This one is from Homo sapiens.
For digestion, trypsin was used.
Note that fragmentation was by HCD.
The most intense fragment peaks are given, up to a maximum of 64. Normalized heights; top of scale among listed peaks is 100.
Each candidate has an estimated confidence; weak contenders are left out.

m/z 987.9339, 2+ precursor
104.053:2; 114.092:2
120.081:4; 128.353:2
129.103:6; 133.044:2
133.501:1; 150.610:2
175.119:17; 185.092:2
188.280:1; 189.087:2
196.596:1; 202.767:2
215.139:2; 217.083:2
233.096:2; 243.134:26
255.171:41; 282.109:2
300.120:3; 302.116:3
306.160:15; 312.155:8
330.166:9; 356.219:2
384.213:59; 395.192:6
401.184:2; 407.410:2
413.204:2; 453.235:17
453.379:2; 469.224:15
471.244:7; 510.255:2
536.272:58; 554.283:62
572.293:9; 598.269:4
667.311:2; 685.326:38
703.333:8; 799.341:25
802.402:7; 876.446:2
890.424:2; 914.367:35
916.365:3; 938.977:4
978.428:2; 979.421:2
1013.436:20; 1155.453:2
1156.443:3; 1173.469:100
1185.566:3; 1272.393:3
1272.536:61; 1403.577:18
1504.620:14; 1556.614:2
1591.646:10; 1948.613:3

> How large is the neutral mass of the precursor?
By the relation M = (m/z − 1.00728) × 2, M is 1973.853 Da.

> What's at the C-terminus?
It is arginine (R).

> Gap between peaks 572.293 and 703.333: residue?
The two peaks differ by 131.040; this matches methionine (M), residue mass 131.040.

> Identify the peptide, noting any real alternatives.
[Acetyl]-VLESTMVC[Carbamidomethyl]VDNSEYMR
Reliability: almost certain, 99%

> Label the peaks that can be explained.
1173.469 y9
554.283 b5-H2O
1272.536 y10
384.213 b3
255.171 b2
685.326 b6-H2O
914.367 y7
243.134 int. LE
799.341 y6
1013.436 y8
1403.577 y11
175.119 y1
453.235 b4-H2O
306.160 y2
469.224 y3
1504.620 y12
1591.646 y13
572.293 b5
330.166 int. LES
312.155 int. LES-H2O
703.333 b6
802.402 b7
471.244 b4
598.269 y4
1156.443 y9-NH3
1155.453 y9-H2O
189.087 int. ST
979.421 parent-NH3++
356.219 a3
114.092 a1
233.096 int. TM
104.053 M immonium
215.139 int. LE-CO
133.044 C(cam) immonium
217.083 int. ES

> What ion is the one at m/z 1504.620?
The ion y12 gives the peak at m/z 1504.620; it corresponds to the last 12 residues (TMVCVDNSEYMR), charge 1+.

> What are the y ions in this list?
y1, y2, y3, y4, y6, y7, y8, y9, y10, y11, y12 and y13.

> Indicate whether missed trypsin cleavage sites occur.
There are none.

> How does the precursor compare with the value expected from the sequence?
The calculated m/z is 987.9339, so the error is 0.0 ppm.